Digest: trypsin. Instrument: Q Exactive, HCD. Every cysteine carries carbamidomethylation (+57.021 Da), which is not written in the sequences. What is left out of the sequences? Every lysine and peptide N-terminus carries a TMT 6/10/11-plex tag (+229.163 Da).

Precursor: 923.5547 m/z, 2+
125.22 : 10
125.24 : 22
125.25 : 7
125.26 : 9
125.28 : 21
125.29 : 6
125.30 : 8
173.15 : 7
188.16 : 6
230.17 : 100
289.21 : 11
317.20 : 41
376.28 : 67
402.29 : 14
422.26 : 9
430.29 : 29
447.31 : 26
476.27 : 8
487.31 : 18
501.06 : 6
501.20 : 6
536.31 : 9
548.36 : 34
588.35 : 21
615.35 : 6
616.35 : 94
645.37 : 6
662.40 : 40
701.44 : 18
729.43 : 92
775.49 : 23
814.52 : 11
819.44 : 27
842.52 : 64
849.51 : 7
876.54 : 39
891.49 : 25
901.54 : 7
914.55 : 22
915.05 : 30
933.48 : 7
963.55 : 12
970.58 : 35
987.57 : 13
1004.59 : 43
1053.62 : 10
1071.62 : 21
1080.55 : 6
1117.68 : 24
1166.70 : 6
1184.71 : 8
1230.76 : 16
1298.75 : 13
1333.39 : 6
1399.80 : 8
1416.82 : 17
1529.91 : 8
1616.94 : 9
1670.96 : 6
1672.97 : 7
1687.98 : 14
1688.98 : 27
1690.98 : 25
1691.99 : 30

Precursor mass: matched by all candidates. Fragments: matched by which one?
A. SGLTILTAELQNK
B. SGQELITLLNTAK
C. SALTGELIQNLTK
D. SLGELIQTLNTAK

Best fit: D
Matching b and y ions: 7 for A, 11 for B, 3 for C and 22 for D.

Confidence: confident
Ions assigned: y1 376.28; y2 447.31; y3 548.36; y4 662.40; y5 775.49; y6 876.54; y7 1004.59; y8 1117.68; y9 1230.76; y11 1416.82; y12 1529.91; b1 317.20; b2 430.29; b3 487.31; b4 616.35; b5 729.43; b6 842.52; b7 970.58; b8 1071.62; b9 1184.71; b10 1298.75; b11 1399.80; y4-NH3 645.37; y7-NH3 987.57; b8-H2O 1053.62; b9-H2O 1166.70; a1 289.21; a2 402.29; a4 588.35; a5 701.44; a6 814.52; precursor-H2O^2 914.55; precursor-NH3^2 915.05; cleaved tag 230.17